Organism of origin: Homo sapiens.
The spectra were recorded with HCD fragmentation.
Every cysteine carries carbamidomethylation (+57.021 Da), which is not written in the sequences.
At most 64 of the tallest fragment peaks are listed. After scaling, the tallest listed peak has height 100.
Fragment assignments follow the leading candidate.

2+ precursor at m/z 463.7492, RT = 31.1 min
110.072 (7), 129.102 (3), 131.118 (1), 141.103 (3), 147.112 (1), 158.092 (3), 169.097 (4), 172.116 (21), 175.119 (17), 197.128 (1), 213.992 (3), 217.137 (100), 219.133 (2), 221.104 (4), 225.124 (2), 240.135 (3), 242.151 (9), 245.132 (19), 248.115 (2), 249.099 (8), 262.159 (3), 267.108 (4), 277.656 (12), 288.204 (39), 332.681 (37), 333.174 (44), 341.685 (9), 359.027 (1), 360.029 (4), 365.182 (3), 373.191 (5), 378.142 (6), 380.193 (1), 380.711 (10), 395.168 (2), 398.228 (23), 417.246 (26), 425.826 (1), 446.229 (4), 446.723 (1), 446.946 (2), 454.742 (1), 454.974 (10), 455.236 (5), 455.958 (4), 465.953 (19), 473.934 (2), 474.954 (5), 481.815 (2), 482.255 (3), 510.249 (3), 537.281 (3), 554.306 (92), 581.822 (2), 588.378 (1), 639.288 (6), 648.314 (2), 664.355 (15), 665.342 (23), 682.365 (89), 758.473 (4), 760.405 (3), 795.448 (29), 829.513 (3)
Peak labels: 175.119 = y1 +R | 288.204 = y2 +L | 417.246 = y3 +E | 554.306 = y4 +H | 277.656 = y4^2 | 682.365 = y5 +Q | 341.685 = y5^2 | 795.448 = y6 +L | 398.228 = y6^2 | 245.132 = b2 +ML | 373.191 = b3 +Q | 510.249 = b4 +H | 639.288 = b5 +E | 158.092 = y1-NH3 | 537.281 = y4-NH3 | 664.355 = y5-H2O | 665.342 = y5-NH3 | 332.681 = y5-H2O^2 | 333.174 = y5-NH3^2 | 217.137 = a2 | 482.255 = a4 | 454.742 = prec-H2O^2 | 455.236 = prec-NH3^2 | 242.151 = internal LQ | 249.099 = internal HE-H2O | 267.108 = internal HE | 380.193 = internal HEL | 395.168 = internal QHE | 110.072 = Imm-H
Peptide call: MLQHELR, 0.99
Modified residues: none; Elemental formula: C39H67N13O11S; Calculated monoisotopic mass: 925.4804 Da; Mass error: +3.7 ppm; Matched intensity: 82%; Observed mass: 925.484 Da